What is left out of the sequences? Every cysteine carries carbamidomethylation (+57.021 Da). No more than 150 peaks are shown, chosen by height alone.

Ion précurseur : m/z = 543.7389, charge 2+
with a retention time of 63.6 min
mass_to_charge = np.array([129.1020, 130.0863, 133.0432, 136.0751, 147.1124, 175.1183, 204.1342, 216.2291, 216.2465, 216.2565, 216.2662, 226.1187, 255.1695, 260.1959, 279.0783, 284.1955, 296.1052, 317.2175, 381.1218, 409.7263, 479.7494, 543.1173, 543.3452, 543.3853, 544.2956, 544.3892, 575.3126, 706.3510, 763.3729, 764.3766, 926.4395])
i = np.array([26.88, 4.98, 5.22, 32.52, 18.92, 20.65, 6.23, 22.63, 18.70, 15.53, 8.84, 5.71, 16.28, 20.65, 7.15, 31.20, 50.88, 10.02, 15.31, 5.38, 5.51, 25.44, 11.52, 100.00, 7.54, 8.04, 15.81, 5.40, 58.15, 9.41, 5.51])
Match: CYGMSLAER (very high, 99%)
Modified residues: only the fixed ones; Formula: C44H71N13O15S2; Theoretical neutral mass: 1085.4634 Da; Mass error: -0.1 ppm; Backbone bonds with an ion: 5 of 8
Ions assigned: 763.3729 y7, 296.1052 a2, 136.0751 imm(Y), 175.1183 y1, 575.3126 y5, 381.1218 b3, 764.3766 y7 13C, 926.4395 y8, 706.3510 y6, 133.0432 a1

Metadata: This one is from Nautilia sp. PV-1. The study examines how hydrostatic pressure affects protein expression in a piezophilic, thermophilic, chemolithoautotrophic deep-sea vent bacterium. Cells were grown in a high-pressure continuous culture at high pressure (20 MPa) and low pressure, and in low-pressure batch culture, and compared by label-free spectral-counting proteomics with two biological and two technical replicates. Recorded for this sample: strain: PV-1; material: cells; genome: NZ_CP026530. Peptides were generated by digestion with trypsin. Source instrument: Q Exactive HF.